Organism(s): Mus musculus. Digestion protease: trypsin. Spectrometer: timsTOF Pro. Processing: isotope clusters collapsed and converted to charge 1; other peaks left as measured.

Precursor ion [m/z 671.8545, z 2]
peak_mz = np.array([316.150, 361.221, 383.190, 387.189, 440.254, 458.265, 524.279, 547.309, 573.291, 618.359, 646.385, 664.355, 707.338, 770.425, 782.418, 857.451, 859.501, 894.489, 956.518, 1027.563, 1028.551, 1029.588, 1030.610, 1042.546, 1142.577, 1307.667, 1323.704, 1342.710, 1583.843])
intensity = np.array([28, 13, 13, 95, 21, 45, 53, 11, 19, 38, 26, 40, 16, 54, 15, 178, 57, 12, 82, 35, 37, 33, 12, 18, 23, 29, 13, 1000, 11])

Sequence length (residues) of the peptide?
Number of residues: 11.

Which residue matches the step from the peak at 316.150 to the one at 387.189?
The interval measures 71.039 and matches alanine (A), residue mass 71.037.

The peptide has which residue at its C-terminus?
Arginine (R)

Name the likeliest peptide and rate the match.
K(+72.02)DAVSVFYVSR (confidence 90%)

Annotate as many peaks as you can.
361.221 y3; 524.279 y4; 770.425 y6; 857.451 y7; 956.518 y8; 1027.563 y9; 1142.577 y10; 316.150 b2; 387.189 b3; 573.291 b5; 1342.710 p

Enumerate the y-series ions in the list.
y3, y4, y6, y7, y8, y9 and y10.